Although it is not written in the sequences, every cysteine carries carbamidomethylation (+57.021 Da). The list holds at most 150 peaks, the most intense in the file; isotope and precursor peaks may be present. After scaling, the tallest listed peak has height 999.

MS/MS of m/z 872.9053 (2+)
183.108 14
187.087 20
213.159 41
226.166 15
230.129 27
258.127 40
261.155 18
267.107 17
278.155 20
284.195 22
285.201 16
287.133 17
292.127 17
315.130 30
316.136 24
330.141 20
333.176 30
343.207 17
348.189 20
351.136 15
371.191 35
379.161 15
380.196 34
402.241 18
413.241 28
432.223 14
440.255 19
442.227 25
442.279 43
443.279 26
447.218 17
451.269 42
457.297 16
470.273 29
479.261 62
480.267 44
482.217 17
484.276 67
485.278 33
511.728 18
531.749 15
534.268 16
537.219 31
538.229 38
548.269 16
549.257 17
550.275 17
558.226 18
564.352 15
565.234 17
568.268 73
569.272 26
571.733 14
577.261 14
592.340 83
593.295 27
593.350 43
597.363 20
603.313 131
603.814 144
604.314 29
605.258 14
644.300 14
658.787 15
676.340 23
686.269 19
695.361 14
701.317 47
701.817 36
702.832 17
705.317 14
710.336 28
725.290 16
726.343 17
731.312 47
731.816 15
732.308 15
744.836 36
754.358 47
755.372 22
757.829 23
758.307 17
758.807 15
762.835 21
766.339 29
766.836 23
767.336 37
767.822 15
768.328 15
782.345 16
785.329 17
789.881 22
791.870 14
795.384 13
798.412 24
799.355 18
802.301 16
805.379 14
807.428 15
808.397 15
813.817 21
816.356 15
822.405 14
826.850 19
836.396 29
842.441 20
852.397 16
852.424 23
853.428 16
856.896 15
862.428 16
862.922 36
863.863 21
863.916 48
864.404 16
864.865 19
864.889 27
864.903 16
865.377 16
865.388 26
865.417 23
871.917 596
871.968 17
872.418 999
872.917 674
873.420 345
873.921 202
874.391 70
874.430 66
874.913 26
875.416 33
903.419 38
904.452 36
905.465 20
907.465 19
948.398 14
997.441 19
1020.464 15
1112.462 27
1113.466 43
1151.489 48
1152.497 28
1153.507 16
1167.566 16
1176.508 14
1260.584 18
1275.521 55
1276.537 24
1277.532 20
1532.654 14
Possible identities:
  LVAWYDNEWGYSNK (confidence 99%)
Modified residues: none | Error: +3.9 ppm | Bond coverage: 10 of 13 | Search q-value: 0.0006 | From protein: Glyceraldehyde-3-phosphate dehydrogenase (Cthe_0137, A3DBP9) | Protein positions: 309-322 | Species: Acetivibrio thermocellus | Stretches of unproven order: N7-E8, G10-Y11, N13-K14
Fragment annotation: 213.159 (b2) | 261.155 (y2) | 284.195 (b3) | 348.189 (y3) | 442.279 (a4) | 443.279 (a4 iso1) | 470.273 (b4) | 568.268 (y5) | 569.272 (y5 iso1) | 731.312 (y11(2+)) | 731.816 (y11(2+) iso1) | 754.358 (y6) | 757.829 (y12-H2O(2+)) | 758.307 (y12-NH3(2+)) | 758.807 (y12-NH3(2+) iso1) | 816.356 (y13(2+)) | 864.404 (precursor-NH3(2+)) | 864.903 (precursor-NH3(2+) iso1) | 865.377 (y7-H2O) | 997.441 (y8) | 1112.462 (y9) | 1275.521 (y10) | 1532.654 (y12)

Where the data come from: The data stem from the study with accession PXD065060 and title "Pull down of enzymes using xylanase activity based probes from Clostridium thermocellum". This one is from Acetivibrio thermocellus DSM 2360. Sample conditions: strain: DSM 2360; material: secretome; medium: MTC medium with cellobiose. Protein cleavage by trypsin. Instrument used: timsTOF HT.